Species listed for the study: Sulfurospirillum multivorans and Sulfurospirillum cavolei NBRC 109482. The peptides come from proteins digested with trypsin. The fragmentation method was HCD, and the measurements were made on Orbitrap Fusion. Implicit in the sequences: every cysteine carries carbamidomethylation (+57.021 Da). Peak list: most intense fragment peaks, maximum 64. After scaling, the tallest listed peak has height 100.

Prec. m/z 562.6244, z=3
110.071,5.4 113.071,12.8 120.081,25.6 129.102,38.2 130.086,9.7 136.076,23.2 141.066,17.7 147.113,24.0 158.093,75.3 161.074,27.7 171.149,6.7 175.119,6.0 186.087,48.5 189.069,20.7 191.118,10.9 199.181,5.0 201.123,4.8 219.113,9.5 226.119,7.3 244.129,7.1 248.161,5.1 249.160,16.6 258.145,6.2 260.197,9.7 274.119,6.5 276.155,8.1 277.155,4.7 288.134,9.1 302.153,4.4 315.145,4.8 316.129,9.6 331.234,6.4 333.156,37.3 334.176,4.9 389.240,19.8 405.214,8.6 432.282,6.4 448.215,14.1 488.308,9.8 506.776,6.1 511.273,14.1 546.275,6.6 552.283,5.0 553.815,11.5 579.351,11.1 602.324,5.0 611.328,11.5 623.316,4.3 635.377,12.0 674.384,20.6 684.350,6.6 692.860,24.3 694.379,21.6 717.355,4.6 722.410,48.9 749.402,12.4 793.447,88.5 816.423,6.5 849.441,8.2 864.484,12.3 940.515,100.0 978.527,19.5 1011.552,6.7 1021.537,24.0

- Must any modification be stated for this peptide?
  No, there is none to report.

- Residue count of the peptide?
  15 residues in total.

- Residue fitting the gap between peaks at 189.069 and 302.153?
  The spacing comes out at 113.084. That corresponds to leucine or isoleucine (L/I), residue mass 113.084.

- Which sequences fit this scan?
  GMIYDKNGIDFTALK
Probability correct: 99%

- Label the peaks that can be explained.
    147.113 y1
  260.197 y2
  331.234 y3
  432.282 y4
  579.351 y5
  694.379 y6
  864.484 y8
  978.527 y9
  553.815 y10^2
  611.328 y11^2
  692.860 y12^2
  749.402 y13^2
  189.069 b2
  302.153 b3
  129.102 y1-H2O
  130.086 y1-NH3
  602.324 y11-H2O^2
  684.350 y12-NH3^2
  161.074 a2
  120.081 F immonium
  136.076 Y immonium

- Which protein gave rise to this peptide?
  Glutamate dehydrogenase (gdhA, A0AA86APJ3, Sulfurospirillum multivorans), residues 266 to 280.

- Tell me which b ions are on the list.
  b2 and b3.